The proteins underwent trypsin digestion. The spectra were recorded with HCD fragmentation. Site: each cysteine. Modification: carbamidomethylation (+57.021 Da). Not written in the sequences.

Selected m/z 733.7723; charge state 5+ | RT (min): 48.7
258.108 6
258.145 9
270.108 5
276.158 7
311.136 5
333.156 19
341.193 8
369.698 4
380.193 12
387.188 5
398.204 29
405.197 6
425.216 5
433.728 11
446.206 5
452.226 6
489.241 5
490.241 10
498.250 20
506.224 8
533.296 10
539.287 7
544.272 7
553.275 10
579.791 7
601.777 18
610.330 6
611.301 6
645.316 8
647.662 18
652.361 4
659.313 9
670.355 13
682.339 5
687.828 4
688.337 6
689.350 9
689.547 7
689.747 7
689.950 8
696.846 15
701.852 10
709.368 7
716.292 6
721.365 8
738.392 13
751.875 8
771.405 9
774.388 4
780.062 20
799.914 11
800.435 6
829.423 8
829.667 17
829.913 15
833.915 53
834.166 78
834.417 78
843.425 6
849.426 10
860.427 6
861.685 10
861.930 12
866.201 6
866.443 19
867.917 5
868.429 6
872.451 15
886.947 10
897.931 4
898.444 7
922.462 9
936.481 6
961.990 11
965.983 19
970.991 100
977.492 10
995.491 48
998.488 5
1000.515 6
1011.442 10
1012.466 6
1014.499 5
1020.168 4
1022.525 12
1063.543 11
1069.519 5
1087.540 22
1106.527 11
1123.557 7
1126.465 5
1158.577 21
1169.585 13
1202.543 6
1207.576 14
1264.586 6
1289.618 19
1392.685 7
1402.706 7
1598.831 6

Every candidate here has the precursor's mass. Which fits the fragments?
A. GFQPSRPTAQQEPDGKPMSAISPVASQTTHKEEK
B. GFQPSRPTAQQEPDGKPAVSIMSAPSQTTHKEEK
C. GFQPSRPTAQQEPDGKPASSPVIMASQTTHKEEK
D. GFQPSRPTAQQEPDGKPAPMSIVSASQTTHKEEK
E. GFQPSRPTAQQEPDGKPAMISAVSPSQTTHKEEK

Selected: C, GFQPSRPTAQQEPDGKPASSPVIMASQTTHKEEK.

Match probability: 90%
Ions assigned: y18^2 = 970.99; y15-H2O^2 = 834.42; internal-PTAQ = 398.20; y9 = 1087.54; y10 = 1158.58; y22^3 = 780.06; y11 = 1289.62; b3 = 333.16; y18^3 = 647.66; y7 = 872.45; y22^2 = 1169.59; y5 = 670.36; y14^2 = 799.91; y18-H2O^2 = 961.99; y20^2 = 1063.54; y12^2 = 701.85; y4 = 533.30; y16^2 = 886.95; y6 = 771.41; y2-H2O = 258.15; y17^2 = 922.46; y11^2 = 645.32; internal-PSR = 341.19; y12 = 1402.71; y2 = 276.16; y20^3 = 709.37; y10^2 = 579.79; b22-NH3^2 = 1123.56; y9^2 = 544.27; y3 = 405.20; y8 = 1000.52; internal-PSRPTA = 610.33; y14 = 1598.83; y15^2 = 843.43; internal-QE = 258.11; y3-H2O = 387.19; internal-PDG = 270.11; y9-H2O = 1069.52